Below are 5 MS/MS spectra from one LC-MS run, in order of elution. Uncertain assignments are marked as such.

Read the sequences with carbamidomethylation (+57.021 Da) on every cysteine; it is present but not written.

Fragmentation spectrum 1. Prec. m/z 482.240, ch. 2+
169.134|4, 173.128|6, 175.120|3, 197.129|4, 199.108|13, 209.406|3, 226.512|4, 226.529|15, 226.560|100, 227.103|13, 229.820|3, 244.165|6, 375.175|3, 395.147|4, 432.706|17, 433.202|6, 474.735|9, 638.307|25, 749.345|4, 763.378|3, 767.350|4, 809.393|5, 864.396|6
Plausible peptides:
#1 VPEPCHPK, 85%
#2 another sequence or form, 15%
PTMs: only the fixed ones
Peak annotations:
mz,ion
244.165,y2
638.307,y5
767.350,y6
864.396,y7
432.706,y7^2
197.129,b2
749.345,y6-18
375.175,y6-18^2
169.134,a2
395.147,PCH internal

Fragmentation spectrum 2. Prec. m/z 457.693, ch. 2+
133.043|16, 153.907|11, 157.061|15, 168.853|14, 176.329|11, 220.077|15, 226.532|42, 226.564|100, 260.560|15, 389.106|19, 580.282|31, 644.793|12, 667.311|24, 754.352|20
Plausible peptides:
#1 CSSGGFGSR, 90%
PTMs: only the fixed ones
Peak annotations:
mz,ion
580.282,y6
667.311,y7
754.352,y8
133.043,a1
220.077,a2

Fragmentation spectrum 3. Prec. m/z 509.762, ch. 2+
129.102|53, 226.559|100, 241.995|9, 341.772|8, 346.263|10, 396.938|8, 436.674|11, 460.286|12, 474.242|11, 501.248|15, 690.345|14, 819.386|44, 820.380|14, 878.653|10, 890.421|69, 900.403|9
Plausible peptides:
#1 KAEGDAKGDK, 90%
PTMs: none
Peak annotations:
mz,ion
690.345,y7
819.386,y8
890.421,y9
129.102,y1-18
501.248,precursor-17^2

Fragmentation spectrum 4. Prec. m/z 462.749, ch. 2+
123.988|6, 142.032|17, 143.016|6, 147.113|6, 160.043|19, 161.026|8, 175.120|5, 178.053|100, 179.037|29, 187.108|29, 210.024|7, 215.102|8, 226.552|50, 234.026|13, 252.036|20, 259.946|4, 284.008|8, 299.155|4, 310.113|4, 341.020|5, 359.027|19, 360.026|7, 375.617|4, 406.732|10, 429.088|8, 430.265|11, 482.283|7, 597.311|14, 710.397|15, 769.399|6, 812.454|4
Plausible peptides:
#1 DVLDGHLR, 75%
#2 another sequence or form, 25%
Peak annotations:
mz,ion
175.120,y1
482.283,y4
597.311,y5
299.155,y5^2
710.397,y6
215.102,b2
187.108,a2

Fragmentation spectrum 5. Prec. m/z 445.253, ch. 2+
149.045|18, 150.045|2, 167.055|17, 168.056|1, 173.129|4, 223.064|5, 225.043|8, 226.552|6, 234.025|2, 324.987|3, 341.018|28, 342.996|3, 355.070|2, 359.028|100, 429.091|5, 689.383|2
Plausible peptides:
#1 SIVTLDGGK, 60%
#2 another sequence or form, 40%
Peak annotations:
mz,ion
689.383,y7
173.129,a2

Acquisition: Enzyme used for proteolysis: trypsin. Instrument: Orbitrap Exploris 480.